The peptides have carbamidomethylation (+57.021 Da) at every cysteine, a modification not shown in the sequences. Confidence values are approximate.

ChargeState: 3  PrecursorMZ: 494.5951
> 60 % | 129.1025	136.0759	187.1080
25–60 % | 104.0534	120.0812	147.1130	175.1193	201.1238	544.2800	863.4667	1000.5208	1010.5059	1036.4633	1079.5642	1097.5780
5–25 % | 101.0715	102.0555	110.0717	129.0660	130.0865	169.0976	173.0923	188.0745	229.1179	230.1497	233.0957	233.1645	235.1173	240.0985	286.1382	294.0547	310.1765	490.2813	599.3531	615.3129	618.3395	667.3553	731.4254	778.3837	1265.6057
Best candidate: VEGVPHGTSWATIK
Confidence in the match: probable
Calculated monoisotopic mass: 1480.7674 Da; Error: -2.7 ppm; Matched intensity: 40%; Bonds covered: 6 of 13; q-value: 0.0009; Protein match: RRM domain-containing protein (Tb11.02.4460, Q385A8); Position in protein: 272-285; Measured neutral mass: 1480.763 Da; Order not shown by the fragments: V1-E2, G7-I13
Peak labels: 129.1025 y_1-H2O; 1097.5780 y_10; 1000.5208 y_9; 863.4667 y_8; 201.1238 a_2; 147.1130 y_1; 1079.5642 y_10-H2O; 102.0555 Imm-E; 618.3395 y_12-H2O^2; 130.0865 y_1-NH3; 110.0717 Imm-H; 286.1382 b_3; 229.1179 b_2

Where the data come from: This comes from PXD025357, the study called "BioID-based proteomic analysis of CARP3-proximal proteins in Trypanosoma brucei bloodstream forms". Origin (species): Trypanosoma brucei. Recorded for this sample: material: cells; time: bloodstream form. The proteins had been digested by trypsin. Instrument | Q Exactive. Fragments with a clear isotope pattern were recalculated as singly charged ions.